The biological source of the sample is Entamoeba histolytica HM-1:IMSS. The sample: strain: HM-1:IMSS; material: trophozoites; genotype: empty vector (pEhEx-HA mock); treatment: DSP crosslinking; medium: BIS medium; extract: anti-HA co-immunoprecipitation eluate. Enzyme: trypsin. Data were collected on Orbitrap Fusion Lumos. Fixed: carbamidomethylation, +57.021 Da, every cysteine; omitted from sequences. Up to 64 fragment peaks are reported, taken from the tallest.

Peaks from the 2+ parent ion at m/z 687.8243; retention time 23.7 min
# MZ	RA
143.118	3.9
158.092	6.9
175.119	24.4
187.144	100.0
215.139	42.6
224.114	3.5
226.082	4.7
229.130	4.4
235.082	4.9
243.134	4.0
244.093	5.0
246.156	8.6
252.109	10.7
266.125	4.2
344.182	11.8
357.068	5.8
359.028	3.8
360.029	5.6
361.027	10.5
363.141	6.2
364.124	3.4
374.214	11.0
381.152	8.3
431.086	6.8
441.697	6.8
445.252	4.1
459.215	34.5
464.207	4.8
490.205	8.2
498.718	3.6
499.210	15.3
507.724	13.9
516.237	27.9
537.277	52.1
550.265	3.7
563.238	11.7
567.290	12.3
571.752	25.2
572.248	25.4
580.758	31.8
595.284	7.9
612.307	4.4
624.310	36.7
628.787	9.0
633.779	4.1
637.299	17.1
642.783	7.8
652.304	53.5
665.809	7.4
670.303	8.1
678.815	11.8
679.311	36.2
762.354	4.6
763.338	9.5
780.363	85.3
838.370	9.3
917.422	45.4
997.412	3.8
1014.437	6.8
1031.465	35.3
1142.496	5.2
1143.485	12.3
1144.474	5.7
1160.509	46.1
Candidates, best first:
* TLENHQDYQAR 99%
Theoretical neutral mass: 1373.6324 Da
Mass error: +1.2 ppm
Matched intensity: 83%
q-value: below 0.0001
Order not shown by the fragments: none
Fragment annotation:
y1-17	158.09
y1	175.12
a2	187.14
b2	215.14
int NH-28	224.11
int EN-18	226.08
y2-17	229.13
int LE	243.13
int EN	244.09
y2	246.16
int NH	252.11
int HQ	266.13
b3	344.18
int ENH-18	363.14
y3	374.21
int ENH	381.15
y7(2+)	459.22
y8-17(2+)	507.72
y8(2+)	516.24
y4	537.28
a5	567.29
y9-18(2+)	571.75
y9-17(2+)	572.25
y9(2+)	580.76
b5	595.28
y10-17(2+)	628.79
y10(2+)	637.30
y5	652.30
parent-18(2+)	678.82
parent-17(2+)	679.31
y6-18	762.35
y6-17	763.34
y6	780.36
b7	838.37
y7	917.42
y8-17	1014.44
y8	1031.47
y9-18	1142.50
y9-17	1143.49
y9	1160.51